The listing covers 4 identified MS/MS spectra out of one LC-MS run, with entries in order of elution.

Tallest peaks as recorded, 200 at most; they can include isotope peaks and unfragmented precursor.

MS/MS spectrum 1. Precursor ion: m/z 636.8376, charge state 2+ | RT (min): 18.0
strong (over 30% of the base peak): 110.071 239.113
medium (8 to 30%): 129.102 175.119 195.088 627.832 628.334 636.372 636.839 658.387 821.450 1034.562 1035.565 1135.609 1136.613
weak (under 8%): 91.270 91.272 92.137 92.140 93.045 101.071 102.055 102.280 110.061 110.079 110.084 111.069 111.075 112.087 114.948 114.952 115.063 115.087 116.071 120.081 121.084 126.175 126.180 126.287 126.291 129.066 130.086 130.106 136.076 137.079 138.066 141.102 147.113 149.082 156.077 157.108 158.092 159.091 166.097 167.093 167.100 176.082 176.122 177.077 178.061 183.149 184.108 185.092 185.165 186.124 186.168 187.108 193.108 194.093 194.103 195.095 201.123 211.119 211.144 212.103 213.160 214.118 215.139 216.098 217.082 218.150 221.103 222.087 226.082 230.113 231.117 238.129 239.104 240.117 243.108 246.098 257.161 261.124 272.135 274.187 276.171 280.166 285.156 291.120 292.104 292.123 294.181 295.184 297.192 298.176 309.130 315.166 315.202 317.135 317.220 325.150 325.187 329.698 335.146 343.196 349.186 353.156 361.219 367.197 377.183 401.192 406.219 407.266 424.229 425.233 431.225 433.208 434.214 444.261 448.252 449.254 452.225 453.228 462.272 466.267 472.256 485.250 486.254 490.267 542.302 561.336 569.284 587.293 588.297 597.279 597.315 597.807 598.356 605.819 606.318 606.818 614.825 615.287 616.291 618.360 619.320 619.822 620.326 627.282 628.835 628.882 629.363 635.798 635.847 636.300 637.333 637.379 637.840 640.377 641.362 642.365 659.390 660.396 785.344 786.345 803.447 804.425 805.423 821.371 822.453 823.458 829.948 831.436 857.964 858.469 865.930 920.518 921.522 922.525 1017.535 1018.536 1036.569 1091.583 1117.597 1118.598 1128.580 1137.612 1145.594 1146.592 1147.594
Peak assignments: y1 (175.119), y2 (274.187), y3 (361.219), y4 (448.252), y5 (561.336), y6 (658.387), y6^2+ (329.698), y7 (821.450), y8 (920.518), y9 (1034.562), y10 (1135.609), b2 (239.113), b3 (353.156), b4 (452.225), b5 (615.287), y1-H2O (157.108), y1-NH3 (158.092), y2-NH3 (257.161), y4-NH3 (431.225), y6-H2O (640.377), y6-NH3 (641.362), y7-H2O (803.447), y7-NH3 (804.425), y9-NH3 (1017.535), y10-H2O (1117.597), b2-H2O (221.103), b3-H2O (335.146), b4-H2O (434.214), b5-H2O (597.279), a2 (211.119), a4 (424.229), a5 (587.293), precursor-H2O^2+ (627.832), precursor^2+ (636.839), int PL-CO (183.149), int NV-CO (186.124), int SV (187.108), int LS (201.123), int PL (211.144), int NV (214.118), int TN (216.098), int YP (261.124), int PLS-H2O (280.166), int PLS (298.176), int TNV (315.166), int NVY (377.183), H immonium (110.071), R-NH3 immonium (112.087), Y immonium (136.076), Y immonium isotope (137.079), y1 isotope (176.122), b2 isotope (240.117), a4 isotope (425.233), y4 isotope (449.254), b4 isotope (453.228), a5 isotope (588.297), b5 isotope (616.291), precursor-H2O^2+ isotope (628.334), precursor-H2O^2+ 2nd isotope (628.835), y6-NH3 isotope (642.365), y6 isotope (659.390), y6 2nd isotope (660.396), y7-NH3 isotope (805.423), y7 isotope (822.453), y7 2nd isotope (823.458), y8 isotope (921.522), y8 2nd isotope (922.525), y9-NH3 isotope (1018.536), y9 isotope (1035.565), y9 2nd isotope (1036.569), y10-H2O isotope (1118.598), y10 isotope (1136.613), y10 2nd isotope (1137.612)
ID: HTNVYPLSSVR
Conf.: confident, 99%
Mass error: -1.2 ppm

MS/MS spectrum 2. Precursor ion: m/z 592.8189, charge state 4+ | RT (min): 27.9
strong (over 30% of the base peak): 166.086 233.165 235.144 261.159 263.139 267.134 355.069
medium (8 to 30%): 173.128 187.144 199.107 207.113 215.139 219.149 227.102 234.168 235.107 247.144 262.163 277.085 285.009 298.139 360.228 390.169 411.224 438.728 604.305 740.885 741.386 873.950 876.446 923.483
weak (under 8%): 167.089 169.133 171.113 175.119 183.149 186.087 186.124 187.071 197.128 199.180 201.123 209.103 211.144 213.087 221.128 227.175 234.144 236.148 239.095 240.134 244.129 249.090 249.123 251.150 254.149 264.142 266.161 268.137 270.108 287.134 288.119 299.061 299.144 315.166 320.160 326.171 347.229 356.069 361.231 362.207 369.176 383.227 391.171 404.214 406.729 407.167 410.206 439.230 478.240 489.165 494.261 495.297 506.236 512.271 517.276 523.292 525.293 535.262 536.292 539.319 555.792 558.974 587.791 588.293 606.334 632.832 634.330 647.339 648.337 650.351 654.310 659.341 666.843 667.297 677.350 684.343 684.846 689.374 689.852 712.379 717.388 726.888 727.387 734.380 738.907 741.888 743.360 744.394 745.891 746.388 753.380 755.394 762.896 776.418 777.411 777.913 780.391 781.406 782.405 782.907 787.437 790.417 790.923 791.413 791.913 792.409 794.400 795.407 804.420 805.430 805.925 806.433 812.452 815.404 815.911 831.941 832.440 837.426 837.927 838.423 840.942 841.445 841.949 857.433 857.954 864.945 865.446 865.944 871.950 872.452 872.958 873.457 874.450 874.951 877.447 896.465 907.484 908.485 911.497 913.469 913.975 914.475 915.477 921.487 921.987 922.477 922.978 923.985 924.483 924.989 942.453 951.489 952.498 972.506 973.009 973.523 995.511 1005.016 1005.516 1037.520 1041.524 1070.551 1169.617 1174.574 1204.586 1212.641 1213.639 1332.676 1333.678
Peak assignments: y1 (166.086), y2 (267.134), y6 (677.350), y11 (1212.641), y16^2+ (873.950), y17^2+ (923.483), y18^2+ (1005.016), b2 (261.159), b3 (360.228), b4 (523.292), b11^2+ (647.339), b14^2+ (782.405), y2-H2O (249.123), y3-H2O (362.207), y6-H2O (659.341), y7-H2O (787.437), y9-NH3^2+ (494.261), y16-H2O^2+ (864.945), a2 (233.165), a4 (495.297), int VGP (254.149), int GPD (270.108), int PEA (298.139), int YVG (320.160), int VGPD (369.176), int GPDH (407.167), int FVY (410.206), int PEAL (411.224), int PDHK (478.240), int PEALT (512.271), y1 isotope (167.089), a2 isotope (234.168), b2 isotope (262.163), y2 isotope (268.137), int PEA isotope (299.144), b3 isotope (361.231), b14^2+ isotope (782.907), y16^2+ isotope (874.450), y16^2+ 2nd isotope (874.951), y17^2+ isotope (923.985), y17^2+ 2nd isotope (924.483), y17^2+ 3rd isotope (924.989), y18^2+ isotope (1005.516), y11 isotope (1213.639)
ID: LFVYVGPDHKHAAQKPEALTF
Conf.: confident, 99%
Mass error: +3.8 ppm | Protein's organism: Roseburia intestinalis

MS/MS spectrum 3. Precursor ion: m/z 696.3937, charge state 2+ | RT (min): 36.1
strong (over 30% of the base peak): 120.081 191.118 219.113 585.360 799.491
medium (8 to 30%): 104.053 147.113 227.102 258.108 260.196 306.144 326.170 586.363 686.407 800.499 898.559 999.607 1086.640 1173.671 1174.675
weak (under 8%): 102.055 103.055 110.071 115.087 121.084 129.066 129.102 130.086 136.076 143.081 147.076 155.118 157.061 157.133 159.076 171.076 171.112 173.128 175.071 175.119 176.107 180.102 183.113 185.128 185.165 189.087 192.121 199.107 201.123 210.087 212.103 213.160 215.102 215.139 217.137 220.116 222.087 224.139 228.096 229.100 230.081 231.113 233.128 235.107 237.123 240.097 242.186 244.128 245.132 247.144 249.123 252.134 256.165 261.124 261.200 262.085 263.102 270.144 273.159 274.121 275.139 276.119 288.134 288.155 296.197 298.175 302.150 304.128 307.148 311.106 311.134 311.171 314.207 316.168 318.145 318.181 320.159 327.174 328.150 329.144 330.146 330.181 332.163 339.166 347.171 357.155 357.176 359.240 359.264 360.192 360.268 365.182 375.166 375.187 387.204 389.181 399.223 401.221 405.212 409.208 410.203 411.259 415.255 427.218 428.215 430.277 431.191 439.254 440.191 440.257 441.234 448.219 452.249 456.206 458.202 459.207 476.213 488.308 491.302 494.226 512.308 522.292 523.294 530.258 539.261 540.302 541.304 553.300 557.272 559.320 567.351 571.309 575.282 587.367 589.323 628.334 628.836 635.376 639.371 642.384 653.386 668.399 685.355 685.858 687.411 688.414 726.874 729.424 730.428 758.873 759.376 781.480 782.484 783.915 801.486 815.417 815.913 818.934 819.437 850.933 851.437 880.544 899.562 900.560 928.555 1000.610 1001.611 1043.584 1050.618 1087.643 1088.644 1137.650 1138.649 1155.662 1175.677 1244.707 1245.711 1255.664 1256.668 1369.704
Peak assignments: y1 (147.113), y2 (260.196), y3 (359.264), y4 (488.308), y5 (585.360), y6 (686.407), y7 (799.491), y8 (898.559), y9 (999.607), y10 (1086.640), y11 (1173.671), y12 (1244.707), b2 (219.113), b3 (306.144), b5 (494.226), y1-H2O (129.102), y1-NH3 (130.086), y2-H2O (242.186), y5-H2O (567.351), y6-H2O (668.399), y7-H2O (781.480), y8-H2O (880.544), y9-H2O^2+ (491.302), y11-H2O (1155.662), b3-H2O (288.134), b4-H2O (375.166), b5-H2O (476.213), b6-H2O (575.282), a2 (191.118), int SS-CO (147.076), int SS-H2O (157.061), int AS (159.076), int ST-H2O (171.076), int TP-CO (171.112), int TV-CO (173.128), int SS (175.071), int TV-H2O (183.113), int VL-CO (185.165), int ST (189.087), int TP (199.107), int TV (201.123), int VL (213.160), int LT (215.139), int PE (227.102), int SST-H2O (258.108), int STV-H2O (270.144), int SST (276.119), int STV (288.155), int TVL-H2O (296.197), int TVL (314.207), int PEV (326.170), int TPE (328.150), int SSTV (375.187), int VLTP (411.259), int TVLT (415.255), int TPEV (427.218), int PEVL (439.254), int LTPE (441.234), E immonium (102.055), F immonium (120.081), F immonium isotope (121.084), a2 isotope (192.121), b2 isotope (220.116), y2 isotope (261.200), b3 isotope (307.148), int PEV isotope (327.174), y3 isotope (360.268), int PEVL isotope (440.257), y5 isotope (586.363), y5 2nd isotope (587.367), y6 isotope (687.411), y6 2nd isotope (688.414), y7-H2O isotope (782.484), y7 isotope (800.499), y8 isotope (899.562), y8 2nd isotope (900.560), y9 isotope (1000.610), y9 2nd isotope (1001.611), y10 isotope (1087.643), y10 2nd isotope (1088.644), y11 isotope (1174.675), y11 2nd isotope (1175.677), y12 isotope (1245.711)
ID: FASSTVLTPEVLK
Conf.: confident, 99%
Mass error: +1.5 ppm | Protein's organism: Roseburia intestinalis
Looks chimeric with: AAMLAIM(+15.99)NPDDKAGLEAALR (3+, m/z 696.36): b2 (143.081), y1 (175.119), b3 (274.121), y3 (359.240), b4 (387.204), y4 (430.277), y5 (559.320), y7 (729.424), y9 (928.555), y10 (1043.584), y12 (1255.664), y13 (1369.704)

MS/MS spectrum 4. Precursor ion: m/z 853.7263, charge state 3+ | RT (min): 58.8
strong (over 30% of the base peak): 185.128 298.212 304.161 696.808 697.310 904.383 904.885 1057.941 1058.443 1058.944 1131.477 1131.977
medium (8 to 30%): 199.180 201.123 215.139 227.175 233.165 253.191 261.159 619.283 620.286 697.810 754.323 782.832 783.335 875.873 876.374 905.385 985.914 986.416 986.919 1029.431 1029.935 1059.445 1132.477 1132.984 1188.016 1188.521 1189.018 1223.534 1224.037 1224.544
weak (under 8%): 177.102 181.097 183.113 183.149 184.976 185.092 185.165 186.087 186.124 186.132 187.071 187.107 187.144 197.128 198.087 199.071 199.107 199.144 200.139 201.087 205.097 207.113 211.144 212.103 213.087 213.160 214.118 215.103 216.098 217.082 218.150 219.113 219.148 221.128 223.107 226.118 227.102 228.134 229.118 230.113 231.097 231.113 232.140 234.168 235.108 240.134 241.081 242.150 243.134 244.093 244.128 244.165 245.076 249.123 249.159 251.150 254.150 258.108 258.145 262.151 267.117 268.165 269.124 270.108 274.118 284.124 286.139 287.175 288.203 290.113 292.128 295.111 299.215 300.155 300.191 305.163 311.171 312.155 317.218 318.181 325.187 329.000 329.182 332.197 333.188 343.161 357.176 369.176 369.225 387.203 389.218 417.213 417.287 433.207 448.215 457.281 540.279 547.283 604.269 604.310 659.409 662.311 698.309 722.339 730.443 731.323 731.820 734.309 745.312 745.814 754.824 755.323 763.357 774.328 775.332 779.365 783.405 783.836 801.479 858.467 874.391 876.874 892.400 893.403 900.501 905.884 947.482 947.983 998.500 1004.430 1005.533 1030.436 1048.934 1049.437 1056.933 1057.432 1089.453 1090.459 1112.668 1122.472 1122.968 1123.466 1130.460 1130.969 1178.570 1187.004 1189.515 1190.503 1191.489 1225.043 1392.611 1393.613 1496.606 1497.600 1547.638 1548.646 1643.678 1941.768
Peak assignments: y2 (304.161), y3 (433.207), y4 (619.283), y5 (734.309), y8^2+ (604.269), y10 (1392.611), y10^2+ (696.808), y11^2+ (754.323), y12^2+ (782.832), y13^2+ (875.873), y14^2+ (904.383), y15^2+ (985.914), y16^2+ (1029.431), y17^2+ (1057.941), y18^2+ (1131.477), y19^2+ (1188.016), y20^2+ (1223.534), b2 (185.128), b3 (298.212), y7-NH3 (1004.430), y8-NH3 (1190.503), y11-H2O^2+ (745.312), y12-NH3 (1547.638), y17-H2O^2+ (1048.934), y17-NH3^2+ (1049.437), y18-H2O^2+ (1122.472), int FG-CO (177.102), int GQ (186.087), int FG (205.097), int LF-CO (233.165), int LF (261.159), int FGS-H2O (274.118), int FGS (292.128), int LFG (318.181), int ALF (332.197), int ALFG (389.218), int LF-CO isotope (234.168), b3 isotope (299.215), y2 isotope (305.163), y4 isotope (620.286), y10^2+ isotope (697.310), y10^2+ 2nd isotope (697.810), y10^2+ 3rd isotope (698.309), y11-H2O^2+ isotope (745.814), y11^2+ isotope (754.824), y11^2+ 2nd isotope (755.323), y12^2+ isotope (783.335), y12^2+ 2nd isotope (783.836), y13^2+ isotope (876.374), y13^2+ 2nd isotope (876.874), y14^2+ isotope (904.885), y14^2+ 2nd isotope (905.385), y14^2+ 3rd isotope (905.884), y15^2+ isotope (986.416), y15^2+ 2nd isotope (986.919), y16^2+ isotope (1029.935), y16^2+ 2nd isotope (1030.436), y17^2+ isotope (1058.443), y17^2+ 2nd isotope (1058.944), y17^2+ 3rd isotope (1059.445), y18-H2O^2+ isotope (1122.968), y18-H2O^2+ 2nd isotope (1123.466), y18^2+ isotope (1131.977), y18^2+ 2nd isotope (1132.477), y18^2+ 3rd isotope (1132.984), y19^2+ isotope (1188.521), y19^2+ 2nd isotope (1189.018), y19^2+ 3rd isotope (1189.515), y20^2+ isotope (1224.037), y20^2+ 2nd isotope (1224.544), y20^2+ 3rd isotope (1225.043), y10 isotope (1393.613), y12-NH3 isotope (1548.646)
ID: IALFGSYGWGDGQWMRDWEER
Conf.: confident, 99%
Mass error: +5.2 ppm

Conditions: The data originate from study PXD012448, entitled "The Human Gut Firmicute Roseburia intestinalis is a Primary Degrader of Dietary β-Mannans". The sample derives from Roseburia intestinalis L1-82. Sample conditions: strain: L1-82; genome: PRJNA30005; medium: YCFA with 0.5% glucose; time: mid-exponential phase. Protein cleavage by trypsin. The instrument in this experiment was Q Exactive; ions were fragmented by HCD.